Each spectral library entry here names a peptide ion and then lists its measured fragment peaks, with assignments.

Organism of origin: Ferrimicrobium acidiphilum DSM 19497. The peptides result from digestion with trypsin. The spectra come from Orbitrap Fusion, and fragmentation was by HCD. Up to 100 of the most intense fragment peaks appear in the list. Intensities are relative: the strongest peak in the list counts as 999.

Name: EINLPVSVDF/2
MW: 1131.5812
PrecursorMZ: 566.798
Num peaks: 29
110.129 76
111.608 87
113.385 77
120.081 495 Imm-F
147.854 277
166.086 813 y1
173.407 224
197.128 228 internal-PV
215.102 127 internal-VD
215.137 140 a2
221.093 111
235.108 196
246.075 115
263.104 131 y2-H2O
266.151 180 internal-PVS-H2O
281.113 999 y2
284.161 196 internal-PVS
299.106 113
302.136 242 internal-SVD
339.165 451 b3-H2O
357.177 699 b3
424.255 222 internal-NLPV
442.269 314 a4
452.255 149 b4-H2O
470.262 292 b4
498.257 611 internal-PVSVD
663.342 264 y6
666.381 180 b6
753.422 159 b7
P(correct): 0.99

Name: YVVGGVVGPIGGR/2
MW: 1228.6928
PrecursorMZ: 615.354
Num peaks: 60
136.075 165 Imm-Y
157.098 14 internal-VG
171.148 13 internal-VV-CO
173.181 15
189.550 14
199.143 19 internal-VV
214.119 38 internal-VGG
217.082 42
234.673 13
235.144 561 a2
258.716 19
263.139 467 b2
285.192 80
289.162 40 y3
301.129 19
313.187 120 internal-VVGG
316.151 24
317.187 37
320.161 29
362.208 72 b3
367.232 18 internal-VGPI
377.182 38
384.259 39
412.256 69
419.226 29 b4
448.255 39 a5
476.251 118 b5
484.289 96 y11++
499.300 142 y5
511.319 18
517.296 27
518.292 17
530.293 31
547.324 80 a6
556.321 526 y6
575.317 119 b6
576.311 25
592.792 21
606.815 63
629.369 28
632.341 20
641.322 161
655.390 627 y7
657.837 23
658.321 18
674.386 37 b7
687.398 25
731.411 25 b8
739.367 24
739.878 25
754.456 95 y8
785.862 19
809.319 20
811.479 249 y9
820.394 36
821.410 22
837.413 21
868.501 902 y10
949.586 19
967.568 999 y11
P(correct): 0.99